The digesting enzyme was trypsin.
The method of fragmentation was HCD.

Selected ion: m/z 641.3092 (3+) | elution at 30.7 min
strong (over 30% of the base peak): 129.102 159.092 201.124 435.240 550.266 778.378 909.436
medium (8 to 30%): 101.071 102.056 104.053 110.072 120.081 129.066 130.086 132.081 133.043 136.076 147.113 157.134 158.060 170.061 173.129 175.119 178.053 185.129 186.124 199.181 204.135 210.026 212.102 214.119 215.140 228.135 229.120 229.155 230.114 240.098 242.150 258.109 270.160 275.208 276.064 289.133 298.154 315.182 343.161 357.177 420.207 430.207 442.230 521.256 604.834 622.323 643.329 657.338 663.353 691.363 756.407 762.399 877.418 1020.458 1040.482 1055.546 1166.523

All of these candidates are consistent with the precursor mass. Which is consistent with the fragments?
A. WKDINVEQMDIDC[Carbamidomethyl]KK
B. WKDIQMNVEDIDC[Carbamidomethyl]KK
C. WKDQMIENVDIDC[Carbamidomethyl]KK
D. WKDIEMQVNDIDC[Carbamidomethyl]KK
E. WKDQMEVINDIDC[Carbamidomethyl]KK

WKDINVEQMDIDC[Carbamidomethyl]KK, option A. Per candidate, the matched b and y ions number 11 for A, 8 for B, 8 for C, 8 for D and 8 for E.

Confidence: confident, 99%
Fragment annotation: [(101.071, "imm Q"), (102.056, "imm E"), (104.053, "imm M"), (129.102, "y1-H2O"), (130.086, "y1-NH3"), (133.043, "imm C(cam)"), (147.113, "y1"), (159.092, "imm W"), (275.208, "y2"), (298.154, "b2-NH3"), (315.182, "b2"), (343.161, "DIN internal"), (357.177, "VEQ internal"), (430.207, "b3"), (435.240, "y3"), (442.230, "DINV internal"), (550.266, "y4"), (657.338, "b5"), (663.353, "y5"), (756.407, "b6"), (778.378, "y6"), (1020.458, "y8-NH3"), (1166.523, "y9")]